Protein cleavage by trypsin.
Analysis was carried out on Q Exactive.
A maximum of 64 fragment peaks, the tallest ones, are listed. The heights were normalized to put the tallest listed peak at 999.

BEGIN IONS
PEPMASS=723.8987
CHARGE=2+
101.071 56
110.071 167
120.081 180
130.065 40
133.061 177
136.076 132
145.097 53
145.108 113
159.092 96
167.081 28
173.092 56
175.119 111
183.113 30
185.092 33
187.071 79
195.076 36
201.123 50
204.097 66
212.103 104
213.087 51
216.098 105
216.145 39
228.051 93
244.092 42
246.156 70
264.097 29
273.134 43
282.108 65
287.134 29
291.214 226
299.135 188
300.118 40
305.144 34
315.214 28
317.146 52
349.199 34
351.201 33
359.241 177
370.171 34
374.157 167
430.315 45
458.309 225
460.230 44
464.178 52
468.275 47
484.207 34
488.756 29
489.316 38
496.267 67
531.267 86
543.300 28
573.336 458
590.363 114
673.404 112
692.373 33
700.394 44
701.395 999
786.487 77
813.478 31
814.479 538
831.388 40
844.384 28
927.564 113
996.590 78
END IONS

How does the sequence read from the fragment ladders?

Precursor m/z 723.8987 at 2+ works out to 1445.783 Da neutral mass.

y series read C-terminus first; origin at water plus a proton (19.018):
y1 133.061: +114.043 = N
y2 204.097: +71.036 = A
y3 305.144: +101.047 = T
MH+ exceeds the last y ion by 1141.65, corresponding to a gap, not read here

b series, reading in from the N-terminus, initial value a proton (1.007):
b1 246.156: +245.149 = T with the terminal +144.10
b2 359.241: +113.085 = L/I
b3 458.309: +99.068 = V
b4 573.336: +115.027 = D
b5 701.395: +128.059 = Q
b6 814.479: +113.084 = L/I
b7 927.564: +113.085 = L/I

Across the two ladders, b 927.564 to the complement of y 305.144: 215.09 = tentatively N + T, or Q + S, order unknown

Together the steps give [+144.1021]-TLVDQLL<gap 215.09>TAN, with each open stretch written as its mass. Each L may be isoleucine.

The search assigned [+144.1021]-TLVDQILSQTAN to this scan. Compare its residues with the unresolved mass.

Gap 215.09 -> SQ (215.091)
Total: 1445.785 Da calculated, 1445.783 Da from the precursor.

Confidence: 99%
Annotated peaks: 101.071 immonium Q | 133.061 y1+ | 145.097 TA-CO internal | 145.108 tag ion | 173.092 TA internal | 183.113 LS-H2O internal | 187.071 y2-NH3+ | 201.123 LS internal | 204.097 y2+ | 216.098 SQ internal | 244.092 DQ internal | 246.156 b1+ | 287.134 y3-H2O+ | 299.135 SQT-H2O internal | 305.144 y3+ | 317.146 SQT internal | 359.241 b2+ | 430.315 a3+ | 458.309 b3+ | 573.336 b4+ | 673.404 a5+ | 701.395 b5+ | 786.487 a6+ | 814.479 b6+ | 927.564 b7+ | 996.590 b8-H2O+